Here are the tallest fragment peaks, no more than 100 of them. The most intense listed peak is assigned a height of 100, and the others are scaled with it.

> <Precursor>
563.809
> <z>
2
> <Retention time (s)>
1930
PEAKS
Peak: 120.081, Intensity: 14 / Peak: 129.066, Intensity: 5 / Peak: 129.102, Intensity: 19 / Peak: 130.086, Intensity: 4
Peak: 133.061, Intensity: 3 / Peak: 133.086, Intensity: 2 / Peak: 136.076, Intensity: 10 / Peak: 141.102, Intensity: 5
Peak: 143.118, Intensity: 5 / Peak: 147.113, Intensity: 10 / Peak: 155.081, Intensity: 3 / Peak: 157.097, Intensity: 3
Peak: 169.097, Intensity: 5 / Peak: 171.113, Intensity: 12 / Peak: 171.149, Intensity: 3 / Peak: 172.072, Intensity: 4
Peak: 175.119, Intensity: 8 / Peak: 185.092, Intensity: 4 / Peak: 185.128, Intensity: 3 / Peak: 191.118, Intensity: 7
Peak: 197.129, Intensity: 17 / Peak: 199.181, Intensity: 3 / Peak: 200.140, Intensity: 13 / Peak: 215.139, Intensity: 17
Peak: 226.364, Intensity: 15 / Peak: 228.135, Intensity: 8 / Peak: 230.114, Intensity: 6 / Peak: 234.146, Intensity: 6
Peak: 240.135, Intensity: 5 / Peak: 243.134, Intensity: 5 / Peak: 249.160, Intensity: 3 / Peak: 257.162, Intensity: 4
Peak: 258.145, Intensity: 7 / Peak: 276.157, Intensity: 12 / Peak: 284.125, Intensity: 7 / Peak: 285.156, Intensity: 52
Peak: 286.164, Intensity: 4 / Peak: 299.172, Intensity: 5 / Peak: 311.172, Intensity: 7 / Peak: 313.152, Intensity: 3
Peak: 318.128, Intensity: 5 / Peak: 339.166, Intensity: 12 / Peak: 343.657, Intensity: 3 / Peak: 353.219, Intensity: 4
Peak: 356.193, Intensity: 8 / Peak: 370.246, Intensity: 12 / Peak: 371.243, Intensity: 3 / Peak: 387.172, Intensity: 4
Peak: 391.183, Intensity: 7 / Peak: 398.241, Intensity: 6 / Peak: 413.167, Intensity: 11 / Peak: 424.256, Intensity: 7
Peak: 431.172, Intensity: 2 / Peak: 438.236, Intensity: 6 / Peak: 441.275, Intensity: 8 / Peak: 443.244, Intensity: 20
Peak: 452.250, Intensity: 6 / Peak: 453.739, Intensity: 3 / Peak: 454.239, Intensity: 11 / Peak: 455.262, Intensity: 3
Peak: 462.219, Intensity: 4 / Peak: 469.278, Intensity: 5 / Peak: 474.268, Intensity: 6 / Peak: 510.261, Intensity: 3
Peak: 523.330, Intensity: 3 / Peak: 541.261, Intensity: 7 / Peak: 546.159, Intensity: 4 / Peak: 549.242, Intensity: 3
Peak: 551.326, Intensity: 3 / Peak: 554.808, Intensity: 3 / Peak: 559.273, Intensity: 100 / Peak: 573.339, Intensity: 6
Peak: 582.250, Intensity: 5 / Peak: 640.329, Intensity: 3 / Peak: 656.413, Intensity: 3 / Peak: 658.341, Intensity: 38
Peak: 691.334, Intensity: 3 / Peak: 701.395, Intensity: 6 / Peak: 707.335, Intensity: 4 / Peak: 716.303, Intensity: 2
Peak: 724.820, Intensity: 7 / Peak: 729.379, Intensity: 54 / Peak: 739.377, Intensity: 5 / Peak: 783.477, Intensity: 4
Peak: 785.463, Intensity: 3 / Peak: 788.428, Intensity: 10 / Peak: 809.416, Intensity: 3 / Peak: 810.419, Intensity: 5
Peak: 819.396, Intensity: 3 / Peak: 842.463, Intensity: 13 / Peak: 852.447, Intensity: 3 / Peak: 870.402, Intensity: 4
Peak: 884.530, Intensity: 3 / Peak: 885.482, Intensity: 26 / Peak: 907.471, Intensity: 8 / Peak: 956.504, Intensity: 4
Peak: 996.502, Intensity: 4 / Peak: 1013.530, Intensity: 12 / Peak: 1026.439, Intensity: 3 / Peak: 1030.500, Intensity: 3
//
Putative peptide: LGNLAVPADEK
Confidence: very strong
Not ruled out: n/a
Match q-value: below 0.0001; Source protein: Alsin (ALS2, Q96Q42); Protein positions: 1282-1292; Protein's organism: Homo sapiens; Neutral mass: 1125.603 Da; Order not fixed by the main ion series: none
Explained peaks: y1-18 = 129.102 | y1-17 = 130.086 | internal PA-28 = 141.102 | a2 = 143.118 | y1 = 147.113 | internal PA = 169.097 | b2 = 171.113 | internal GN = 172.072 | internal LA = 185.128 | internal VP = 197.129 | internal NL-28 = 200.140 | internal NL = 228.135 | a3 = 257.162 | y2-18 = 258.145 | y2 = 276.157 | internal PAD = 284.125 | b3 = 285.156 | internal NLA = 299.172 | internal GNLA = 356.193 | a4 = 370.246 | y3 = 391.183 | b4 = 398.241 | internal PADE = 413.167 | b5-17 = 452.250 | y4 = 462.219 | b5 = 469.278 | y5-18 = 541.261 | prec-18^2+ = 554.808 | y5 = 559.273 | y6-18 = 640.329 | y6 = 658.341 | y7 = 729.379 | y8 = 842.463 | y9 = 956.504 | y10-17 = 996.502 | y10 = 1013.530

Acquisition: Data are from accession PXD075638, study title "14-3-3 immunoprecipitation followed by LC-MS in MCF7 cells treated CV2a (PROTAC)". The material is from Homo sapiens. enzyme=trypsin. Acquisition: HCD on Orbitrap Exploris 480.